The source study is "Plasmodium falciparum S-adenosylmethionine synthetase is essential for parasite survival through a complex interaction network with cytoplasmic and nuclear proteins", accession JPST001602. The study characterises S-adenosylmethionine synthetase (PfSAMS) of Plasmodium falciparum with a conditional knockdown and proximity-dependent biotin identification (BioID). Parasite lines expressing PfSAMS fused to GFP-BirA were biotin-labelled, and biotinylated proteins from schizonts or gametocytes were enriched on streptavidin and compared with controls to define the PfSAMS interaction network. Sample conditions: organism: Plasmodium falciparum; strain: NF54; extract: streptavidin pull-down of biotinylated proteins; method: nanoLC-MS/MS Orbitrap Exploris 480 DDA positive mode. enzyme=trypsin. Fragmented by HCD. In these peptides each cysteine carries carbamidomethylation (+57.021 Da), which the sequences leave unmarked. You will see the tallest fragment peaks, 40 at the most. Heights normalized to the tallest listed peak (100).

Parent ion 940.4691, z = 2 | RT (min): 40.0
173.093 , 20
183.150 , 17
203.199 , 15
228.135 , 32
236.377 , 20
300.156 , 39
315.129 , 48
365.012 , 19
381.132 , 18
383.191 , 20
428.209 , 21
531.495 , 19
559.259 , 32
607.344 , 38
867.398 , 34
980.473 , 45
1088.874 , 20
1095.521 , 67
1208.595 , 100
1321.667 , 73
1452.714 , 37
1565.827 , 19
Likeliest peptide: AENLMILDLTTNDFNR (prob. 0.90)
Mods: none
Formula: C80H130N22O28S
Share of listed intensity explained: 70%
Backbone bonds with an ion: 7 of 15
Precursor neutral mass: 1878.924 Da
Order not fixed by the main ion series: A1-N3, T10-R16
Fragment matches:
a2	173.09
NL internal	228.14
b3	315.13
b4	428.21
b5	559.26
y7	867.40
y8	980.47
y9	1095.52
y10	1208.60
y11	1321.67
y12	1452.71
y13	1565.83